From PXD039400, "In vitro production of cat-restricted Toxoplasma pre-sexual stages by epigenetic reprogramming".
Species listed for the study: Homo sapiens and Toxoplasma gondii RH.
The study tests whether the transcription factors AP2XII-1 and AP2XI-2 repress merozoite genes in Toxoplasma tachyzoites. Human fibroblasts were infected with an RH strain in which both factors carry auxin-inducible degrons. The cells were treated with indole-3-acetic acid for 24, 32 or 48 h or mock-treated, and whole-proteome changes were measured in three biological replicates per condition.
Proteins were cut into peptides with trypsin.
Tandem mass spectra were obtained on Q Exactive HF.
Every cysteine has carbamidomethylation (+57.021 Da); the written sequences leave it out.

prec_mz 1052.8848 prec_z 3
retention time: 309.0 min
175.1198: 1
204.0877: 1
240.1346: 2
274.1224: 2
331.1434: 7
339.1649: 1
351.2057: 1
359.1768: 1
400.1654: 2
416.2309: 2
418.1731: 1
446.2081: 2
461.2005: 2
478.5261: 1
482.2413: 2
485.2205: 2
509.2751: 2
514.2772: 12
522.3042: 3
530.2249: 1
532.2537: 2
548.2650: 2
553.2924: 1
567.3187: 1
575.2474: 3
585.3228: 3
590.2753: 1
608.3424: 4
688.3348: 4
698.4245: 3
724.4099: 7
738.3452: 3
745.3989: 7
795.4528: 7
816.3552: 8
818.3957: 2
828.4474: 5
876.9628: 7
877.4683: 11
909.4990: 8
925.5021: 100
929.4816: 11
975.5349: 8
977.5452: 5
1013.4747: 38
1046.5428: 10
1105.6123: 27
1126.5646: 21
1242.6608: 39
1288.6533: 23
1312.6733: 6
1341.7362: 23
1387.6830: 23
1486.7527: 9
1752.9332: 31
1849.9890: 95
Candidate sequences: {"WGSTAFSNMLIVPPGSGIVHQVNLEYLAR": "90%"}
Chemical formula: C144H222N38O40S; Monoisotopic mass: 3155.6226 Da; Share of listed intensity explained: 64%; Backbone bonds with an ion: 10 of 28; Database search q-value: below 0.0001; From protein: aconitate hydratase (BN1205_067770, B9Q836); Taxon: Toxoplasma gondii; Precursor neutral mass: 3155.633 Da
Peak annotations: 175.1198 y1 | 331.1434 b3 | 339.1649 int PPGS | 351.2057 int VPPG | 359.1768 int NML | 446.2081 int SNML | 485.2205 b5-H2O | 509.2751 int PPGSGI | 522.3042 y4 | 828.4474 y15^2 | 876.9628 y16^2 | 877.4683 y16^2 isotope | 925.5021 y17^2 | 977.5452 y8 | 1105.6123 y9 | 1242.6608 y10 | 1341.7362 y11 | 1387.6830 b13-NH3 | 1752.9332 y16 | 1849.9890 y17